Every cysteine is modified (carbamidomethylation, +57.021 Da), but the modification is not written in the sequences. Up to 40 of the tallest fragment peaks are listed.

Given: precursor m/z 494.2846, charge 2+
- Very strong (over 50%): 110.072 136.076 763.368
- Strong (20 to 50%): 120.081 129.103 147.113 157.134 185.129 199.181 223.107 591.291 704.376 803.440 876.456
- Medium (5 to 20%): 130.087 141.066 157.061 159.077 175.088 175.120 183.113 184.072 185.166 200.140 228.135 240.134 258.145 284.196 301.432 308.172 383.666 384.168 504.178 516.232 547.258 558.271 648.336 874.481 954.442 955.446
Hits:
  IAVLGSNWK, 0.99
Calculated mass: 986.5549 Da | Explained intensity: 34% | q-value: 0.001 | Precursor neutral mass: 986.555 Da | Order not fixed by the main ion series: G5-W8
Identified fragments:
  129.10 y1-H2O
  130.09 y1-NH3
  147.11 y1
  157.13 a2
  185.13 b2
  240.13 internal LGS-H2O
  258.15 internal LGS
  284.20 b3
  591.29 y5
  704.38 y6
  803.44 y7
  874.48 y8

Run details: The analysed material came from Danio rerio. Sample details: material: gastrointestinal tract. The protein sample was treated with trypsin for digestion. Acquired on Q Exactive HF with HCD.